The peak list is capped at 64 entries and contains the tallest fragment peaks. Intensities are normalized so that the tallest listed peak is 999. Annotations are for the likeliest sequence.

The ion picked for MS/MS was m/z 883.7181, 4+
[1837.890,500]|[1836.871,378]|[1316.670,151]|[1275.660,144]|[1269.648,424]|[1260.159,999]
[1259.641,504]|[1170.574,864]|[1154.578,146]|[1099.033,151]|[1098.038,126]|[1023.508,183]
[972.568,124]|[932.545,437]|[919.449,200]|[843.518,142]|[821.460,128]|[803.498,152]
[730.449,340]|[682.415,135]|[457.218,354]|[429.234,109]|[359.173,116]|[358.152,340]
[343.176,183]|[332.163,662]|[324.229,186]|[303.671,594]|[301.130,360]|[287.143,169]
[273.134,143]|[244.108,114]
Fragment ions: {"730.449": "y7", "843.518": "y8 +I", "972.568": "y9 +E", "1836.871": "y17", "1098.038": "y20²⁺ +TEK", "1154.578": "y21²⁺ +L", "1259.641": "y23²⁺ +PI", "332.163": "b3 +SLM", "359.173": "internal MIN", "457.218": "internal NWGV", "1837.890": "y17+i"}
Putative peptide: SLMINWGVIPILTEKPASTDDMFEIAEKAALK
Probability: 0.90
PTMs: none
Intensity explained: 35%
Residues the ladder does not order: S1-M3, I4-I9, P10-I11, T13-K15, P16-F23, A26-K32

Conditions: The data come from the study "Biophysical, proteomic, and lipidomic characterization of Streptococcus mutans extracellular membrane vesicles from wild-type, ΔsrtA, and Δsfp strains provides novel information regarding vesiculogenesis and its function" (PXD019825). Origin (species): Streptococcus mutans serotype C. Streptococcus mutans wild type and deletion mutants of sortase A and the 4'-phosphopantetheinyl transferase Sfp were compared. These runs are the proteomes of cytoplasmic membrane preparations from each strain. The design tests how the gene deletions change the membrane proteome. Recorded for this sample: material: cytoplasmic membrane; medium: Terleckyj defined medium; genotype: wild type. Proteins were proteolysed with trypsin. Spectra from Q Exactive HF.